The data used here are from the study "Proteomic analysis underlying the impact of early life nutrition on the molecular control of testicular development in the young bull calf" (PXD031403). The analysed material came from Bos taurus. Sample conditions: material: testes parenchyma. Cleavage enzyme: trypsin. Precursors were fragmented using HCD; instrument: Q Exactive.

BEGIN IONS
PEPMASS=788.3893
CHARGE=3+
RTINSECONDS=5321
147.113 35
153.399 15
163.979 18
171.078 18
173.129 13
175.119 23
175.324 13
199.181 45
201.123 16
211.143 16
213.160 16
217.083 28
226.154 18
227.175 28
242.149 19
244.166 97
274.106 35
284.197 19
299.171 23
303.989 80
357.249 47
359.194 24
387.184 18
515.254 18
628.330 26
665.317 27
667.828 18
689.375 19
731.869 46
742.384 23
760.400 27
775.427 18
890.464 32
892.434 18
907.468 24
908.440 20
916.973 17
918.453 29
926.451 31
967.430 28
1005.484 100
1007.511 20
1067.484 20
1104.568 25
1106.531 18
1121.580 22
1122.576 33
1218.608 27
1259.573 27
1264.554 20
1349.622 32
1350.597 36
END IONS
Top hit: SEGLQLNFQQNVDDAM(+15.99)TVLPK (0.99)
Calculated monoisotopic mass: 2362.1475 Da
Precursor error: -0.6 ppm
Bond coverage: 14 of 20
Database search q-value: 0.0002
Source protein: Ubiquitin carboxyl-terminal hydrolase MINDY-1 (MINDY1, Q2KJ22)
Species: Bos taurus
Order not shown by the fragments: S1-E2, F8-Q10, A15-V18
Fragment assignments: {"147.11": "y1", "244.17": "y2", "357.25": "y3", "775.43": "y7", "890.46": "y8", "1005.48": "y9", "1104.57": "y10", "1218.61": "y11", "217.08": "b2", "274.11": "b3", "387.18": "b4", "515.25": "b5", "628.33": "b6", "742.38": "b7", "226.15": "y2-H2O", "665.32": "y12-NH3²⁺", "359.19": "a4", "299.17": "GLQ internal"}